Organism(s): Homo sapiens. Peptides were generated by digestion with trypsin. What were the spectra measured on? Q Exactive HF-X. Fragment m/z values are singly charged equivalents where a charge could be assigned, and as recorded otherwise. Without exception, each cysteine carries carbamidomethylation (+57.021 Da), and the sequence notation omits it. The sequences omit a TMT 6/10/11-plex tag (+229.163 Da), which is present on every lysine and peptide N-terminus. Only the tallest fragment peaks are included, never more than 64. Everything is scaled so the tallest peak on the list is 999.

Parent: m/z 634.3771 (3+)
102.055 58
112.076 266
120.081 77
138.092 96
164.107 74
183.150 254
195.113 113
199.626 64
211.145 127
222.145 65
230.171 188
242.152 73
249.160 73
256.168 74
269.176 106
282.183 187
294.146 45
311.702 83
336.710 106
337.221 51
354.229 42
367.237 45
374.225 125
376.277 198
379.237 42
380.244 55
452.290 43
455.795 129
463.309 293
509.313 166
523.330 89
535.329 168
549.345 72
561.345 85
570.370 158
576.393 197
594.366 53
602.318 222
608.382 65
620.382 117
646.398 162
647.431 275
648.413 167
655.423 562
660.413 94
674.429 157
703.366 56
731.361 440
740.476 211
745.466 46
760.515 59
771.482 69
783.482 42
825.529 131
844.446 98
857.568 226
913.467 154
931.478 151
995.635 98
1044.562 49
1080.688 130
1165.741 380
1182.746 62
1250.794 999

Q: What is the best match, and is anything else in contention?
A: GSPMEISLPIALSK (prob. 99%)

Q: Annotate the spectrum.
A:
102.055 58 immonium E
112.076 266 none
120.081 77 none
138.092 96 none
164.107 74 none
183.150 254 none
195.113 113 none
199.626 64 none
211.145 127 none
222.145 65 none
230.171 188 tag ion
242.152 73 none
249.160 73 none
256.168 74 none
269.176 106 none
282.183 187 internal PIA
294.146 45 none
311.702 83 none
336.710 106 none
337.221 51 none
354.229 42 none
367.237 45 none
374.225 125 b2
376.277 198 y1
379.237 42 none
380.244 55 none
452.290 43 none
455.795 129 none
463.309 293 y2
509.313 166 none
523.330 89 none
535.329 168 none
549.345 72 none
561.345 85 none
570.370 158 none
576.393 197 y3
594.366 53 none
602.318 222 b4
608.382 65 none
620.382 117 none
646.398 162 none
647.431 275 y4
648.413 167 none
655.423 562 none
660.413 94 none
674.429 157 none
703.366 56 a5
731.361 440 b5
740.476 211 none
745.466 46 none
760.515 59 y5
771.482 69 none
783.482 42 none
825.529 131 none
844.446 98 b6
857.568 226 y6
913.467 154 b7-H2O
931.478 151 b7
995.635 98 none
1044.562 49 b8
1080.688 130 none
1165.741 380 none
1182.746 62 none
1250.794 999 none

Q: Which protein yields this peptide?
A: Leukotriene A-4 hydrolase (LTA4H, P09960), residues 84 to 97.

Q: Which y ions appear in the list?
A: y1, y2, y3, y4, y5 and y6.

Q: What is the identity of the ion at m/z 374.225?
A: m/z 374.225 represents b2, namely the first 2 residues (GS), charge 1+.